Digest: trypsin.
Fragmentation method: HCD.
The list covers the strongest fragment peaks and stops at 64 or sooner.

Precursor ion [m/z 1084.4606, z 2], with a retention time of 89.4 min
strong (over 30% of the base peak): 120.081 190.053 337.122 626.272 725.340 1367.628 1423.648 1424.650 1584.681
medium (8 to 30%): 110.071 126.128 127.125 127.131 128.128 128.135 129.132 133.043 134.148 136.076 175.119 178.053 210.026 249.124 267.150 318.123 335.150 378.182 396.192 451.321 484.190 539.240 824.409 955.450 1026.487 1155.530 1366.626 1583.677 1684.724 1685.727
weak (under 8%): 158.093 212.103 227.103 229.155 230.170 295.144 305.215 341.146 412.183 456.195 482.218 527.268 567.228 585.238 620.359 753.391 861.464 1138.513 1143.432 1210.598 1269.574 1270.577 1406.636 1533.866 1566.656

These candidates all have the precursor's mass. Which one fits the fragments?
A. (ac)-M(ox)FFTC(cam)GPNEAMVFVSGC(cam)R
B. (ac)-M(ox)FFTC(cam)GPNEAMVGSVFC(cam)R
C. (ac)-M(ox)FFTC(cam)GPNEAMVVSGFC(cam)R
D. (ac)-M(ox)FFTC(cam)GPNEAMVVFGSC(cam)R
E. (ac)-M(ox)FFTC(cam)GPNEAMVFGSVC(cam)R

Final answer: C, (ac)-M(ox)FFTC(cam)GPNEAMVVSGFC(cam)R. Matched b and y ions: 16 for A, 17 for B, 19 for C, 17 for D and 16 for E.

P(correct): 99%
Fragment matches:
mz,ion
190.053,b1
626.272,y5
1424.650,y13 M+1
725.340,y6
120.081,F immonium
337.122,b2
1367.628,y12 M+1
1423.648,y13
1026.487,y9
824.409,y7
1366.626,y12
175.119,y1
378.182,internal FFT-H2O
955.450,y8
267.150,internal FF-CO
539.240,y4
1583.677,y14
396.192,internal FFT
484.190,b3
1155.530,y10
318.123,y2-NH3
1684.724,y15
249.124,internal FT
335.150,y2
133.043,C(cam) immonium
295.144,internal FF
585.238,b4
212.103,internal PN
341.146,internal PNE
412.183,internal PNEA
567.228,b4-H2O
456.195,a3
1566.656,y14-NH3
1138.513,y10-NH3
1270.577,y11 M+1
158.093,y1-NH3
1269.574,y11
482.218,y3